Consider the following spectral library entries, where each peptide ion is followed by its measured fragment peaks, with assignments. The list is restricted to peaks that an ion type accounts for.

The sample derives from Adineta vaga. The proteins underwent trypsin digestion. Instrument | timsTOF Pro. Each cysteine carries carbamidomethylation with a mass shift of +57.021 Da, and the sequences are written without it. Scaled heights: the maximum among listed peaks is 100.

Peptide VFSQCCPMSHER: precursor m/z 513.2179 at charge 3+
[219.148,3] [a2+] [247.144,5] [b2+] [321.071,4] [CC internal] [376.127,11] [SQC internal] [441.218,13] [y3+] [507.213,3] [precursor-H2O+++] [511.225,6] [y4-NH3+] [528.254,55] [y4+]
[538.707,21] [y8++] [582.231,4] [PMSHE internal] [659.298,14] [y5+] [756.345,100] [y6+] [765.267,3] [b6-NH3+] [899.348,3] [y7-NH3+] [916.378,52] [y7+] [1076.406,37] [y8+]
[1186.448,36] [y9-H2O+] [1291.489,47] [y10+] [1438.570,21] [y11+]
Conf.: very strong

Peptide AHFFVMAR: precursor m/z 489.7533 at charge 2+
[203.086,1] [MA internal] [209.103,6] [b2+] [229.132,2] [y2-NH3+] [257.141,3] [HF-CO internal] [285.136,1] [HF internal] [356.174,11] [b3+] [360.173,5] [y3-NH3+] [377.203,5] [y3+]
[378.189,2] [FVM internal] [394.213,6] [FFV internal] [454.238,6] [y7++] [459.242,1] [y4-NH3+] [476.267,13] [y4+] [525.254,1] [FFVM internal] [606.311,3] [y5-NH3+] [623.335,56] [y5+]
[770.403,100] [y6+] [907.467,2] [y7+]
Conf.: very strong

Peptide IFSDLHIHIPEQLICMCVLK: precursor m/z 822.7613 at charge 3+
[261.161,1] [b2+] [355.164,2] [PEQ internal] [463.216,2] [b4+] [468.247,2] [IPEQ internal] [519.297,1] [y4+] [538.798,3] [b9++] [587.328,2] [b10++] [650.338,3] [y5+]
[651.848,4] [b11++] [686.837,2] [y11-H2O++] [713.359,1] [b6+] [810.368,15] [y6+] [826.445,3] [b7+] [923.448,10] [y7+] [963.506,4] [b8+] [1036.531,3] [y8+]
[1058.570,1] [b9-H2O+] [1076.588,16] [b9+] [1164.597,3] [y9+] [1372.667,4] [y11-H2O+] [1390.691,33] [y11+] [1402.753,2] [a12+] [1430.743,13] [b12+] [1503.773,4] [y12+]
[1515.833,3] [a13+] [1543.826,12] [b13+] [1640.839,3] [y13+] [1656.904,4] [b14+] [1816.942,1] [b15+] [2108.014,2] [b17+] [2119.083,4] [y17+] [2206.113,34] [y18+]
[2335.170,2] [y19-H2O+] [2353.194,13] [y19+] [2466.273,100] [precursor+]
Conf.: very strong